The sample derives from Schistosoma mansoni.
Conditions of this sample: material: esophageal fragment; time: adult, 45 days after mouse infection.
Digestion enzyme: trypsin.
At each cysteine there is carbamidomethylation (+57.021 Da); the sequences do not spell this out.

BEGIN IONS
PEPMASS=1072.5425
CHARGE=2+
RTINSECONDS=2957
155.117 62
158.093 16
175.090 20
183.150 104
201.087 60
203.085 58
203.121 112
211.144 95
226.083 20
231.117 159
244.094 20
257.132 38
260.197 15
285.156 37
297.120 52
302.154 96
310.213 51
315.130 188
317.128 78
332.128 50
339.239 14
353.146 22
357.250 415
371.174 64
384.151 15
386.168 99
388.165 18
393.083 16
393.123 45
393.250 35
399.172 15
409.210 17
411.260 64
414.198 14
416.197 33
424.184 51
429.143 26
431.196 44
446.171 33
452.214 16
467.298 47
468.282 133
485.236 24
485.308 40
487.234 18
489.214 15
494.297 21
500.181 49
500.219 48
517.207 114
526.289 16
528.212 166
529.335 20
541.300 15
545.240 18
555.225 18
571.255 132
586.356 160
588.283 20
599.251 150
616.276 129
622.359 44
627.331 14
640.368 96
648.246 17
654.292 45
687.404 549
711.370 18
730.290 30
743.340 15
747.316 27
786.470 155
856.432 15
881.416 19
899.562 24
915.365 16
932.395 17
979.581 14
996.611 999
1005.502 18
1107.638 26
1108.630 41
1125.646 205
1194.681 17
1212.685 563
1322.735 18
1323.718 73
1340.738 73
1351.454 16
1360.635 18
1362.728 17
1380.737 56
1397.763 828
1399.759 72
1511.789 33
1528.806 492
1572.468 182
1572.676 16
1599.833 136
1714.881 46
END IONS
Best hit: VMAENAMGQSEPLVTTQPIK, 99%
Modified residues: none | Precursor mass error: +2.4 ppm | Backbone bonds with an ion: 17 of 19 | Measured neutral mass: 2143.070 Da
Fragment assignments:
175.090: int. MA-CO
183.150: int. PL-CO
201.087: int. AE
203.085: int. MA
203.121: a2
211.144: int. PL
226.083: int. EN-H2O
231.117: b2
244.094: int. EN
260.197: y2
297.120: int. AEN-H2O
302.154: b3
310.213: int. PLV
315.130: int. AEN
317.128: int. NAM
332.128: int. MAE
339.239: y3-H2O
357.250: y3
386.168: int. AENA
388.165: int. AMGQ
411.260: int. PLVT
431.196: b4
446.171: int. MAEN
467.298: y4-H2O
468.282: y4-NH3
485.308: y4
528.212: b5-NH3
545.240: b5
586.356: y5
588.283: a6
599.251: b6-NH3
616.276: b6
640.368: int. PLVTTQ
687.404: y6
730.290: b7-NH3
747.316: b7
786.470: y7
899.562: y8
915.365: b9-NH3
932.395: b9
979.581: y9-NH3
996.611: y9
1107.638: y10-H2O
1108.630: y10-NH3
1125.646: y10
1194.681: y11-H2O
1212.685: y11
1322.735: y12-H2O
1323.718: y12-NH3
1340.738: y12
1380.737: y13-NH3
1397.763: y13
1511.789: y14-NH3
1528.806: y14
1599.833: y15